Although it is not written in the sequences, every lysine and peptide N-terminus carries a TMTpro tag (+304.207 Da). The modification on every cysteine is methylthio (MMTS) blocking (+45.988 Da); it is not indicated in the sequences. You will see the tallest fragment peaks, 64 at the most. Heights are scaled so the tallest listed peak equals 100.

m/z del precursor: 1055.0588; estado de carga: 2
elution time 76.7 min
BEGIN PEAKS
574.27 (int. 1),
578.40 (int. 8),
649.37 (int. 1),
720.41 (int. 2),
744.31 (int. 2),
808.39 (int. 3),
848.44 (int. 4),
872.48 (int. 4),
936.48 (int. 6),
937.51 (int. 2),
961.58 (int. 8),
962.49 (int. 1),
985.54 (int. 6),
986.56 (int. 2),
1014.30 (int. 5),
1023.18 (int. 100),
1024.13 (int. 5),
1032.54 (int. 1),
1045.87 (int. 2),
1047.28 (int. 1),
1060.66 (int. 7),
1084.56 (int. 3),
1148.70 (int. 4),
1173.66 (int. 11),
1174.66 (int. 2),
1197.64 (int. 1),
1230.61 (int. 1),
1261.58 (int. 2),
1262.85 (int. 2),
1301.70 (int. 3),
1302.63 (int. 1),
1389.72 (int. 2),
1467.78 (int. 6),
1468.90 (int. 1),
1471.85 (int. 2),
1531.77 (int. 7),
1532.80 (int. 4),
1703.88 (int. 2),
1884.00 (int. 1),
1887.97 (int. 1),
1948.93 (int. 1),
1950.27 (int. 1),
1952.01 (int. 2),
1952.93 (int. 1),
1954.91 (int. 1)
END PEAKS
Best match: TGDAAQIVIGAGINM(ox)AMR
Probability correct: 55%
Competing matches: TGDAAQIVIGAGINMAM(ox)R [45%]
Protein: Bifunctional ligase/repressor BirA (birA, P06709)
Taxon: Escherichia coli
Neutral mass: 2108.103 Da
Marked peaks for the first candidate: 578.40 (b(3)), 649.37 (b(4)), 720.41 (b(5)), 808.39 (y(7)), 848.44 (b(6)), 936.48 (y(9)), 937.51 (y(9)+i), 961.58 (b(7)), 962.49 (b(7)+i), 1060.66 (b(8)), 1148.70 (y(11)), 1173.66 (b(9)), 1174.66 (b(9)+i), 1261.58 (y(12)), 1301.70 (b(11)), 1302.63 (b(11)+i), 1389.72 (y(13)), 1471.85 (b(13)), 1531.77 (y(15)), 1532.80 (y(15)+i)

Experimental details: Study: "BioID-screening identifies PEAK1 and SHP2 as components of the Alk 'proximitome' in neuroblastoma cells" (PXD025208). The sample was prepared from Homo sapiens. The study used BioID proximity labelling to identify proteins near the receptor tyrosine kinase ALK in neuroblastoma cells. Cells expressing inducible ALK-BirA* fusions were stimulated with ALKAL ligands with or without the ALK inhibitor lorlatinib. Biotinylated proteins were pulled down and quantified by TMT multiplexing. The sample: strain: neuroblastoma cell line expressing inducible ALK-BirA*; material: cells; extract: streptavidin pull-down of biotinylated proteins. Cleavage enzyme: trypsin. The mass spectrometer used was Orbitrap Fusion Lumos, with CID as the fragmentation method. Fragments were measured at unit resolution, so match them within 0.5 m/z.